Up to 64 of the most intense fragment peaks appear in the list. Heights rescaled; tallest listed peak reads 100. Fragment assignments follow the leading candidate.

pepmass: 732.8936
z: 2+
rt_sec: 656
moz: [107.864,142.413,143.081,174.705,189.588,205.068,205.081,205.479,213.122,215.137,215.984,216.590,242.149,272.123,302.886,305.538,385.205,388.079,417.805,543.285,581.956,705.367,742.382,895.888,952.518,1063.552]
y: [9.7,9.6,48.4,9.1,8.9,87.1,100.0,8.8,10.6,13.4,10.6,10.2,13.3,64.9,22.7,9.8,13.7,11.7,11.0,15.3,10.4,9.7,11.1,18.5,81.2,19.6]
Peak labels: 543.285 [y5], 742.382 [y7], 952.518 [y9], 143.081 [b2], 272.123 [b3], 385.205 [b4], 1063.552 [y10-NH3]
Top candidate: AAEIQPLAQSHATK, probability 0.90
Mods: none | Formula: C63H105N19O21 | Explained intensity: 40% | Cleavages seen: 6 of 13 | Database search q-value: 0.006 | Source protein: Myoglobin (Mb, P04247) | Protein positions: 84-97 | Organism: Mus musculus | Cleavage: one end was not made by the enzyme | Order not shown by the fragments: P6-L7, A8-Q9, S10-K14

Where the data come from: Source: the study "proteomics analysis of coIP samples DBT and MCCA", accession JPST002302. Taxon: Mus musculus. Sample conditions: genotype: wild type; treatment: anti-DBT antibody pull-down. The digestion used trypsin. Instrument used: Q Exactive. Fragmentation used: HCD.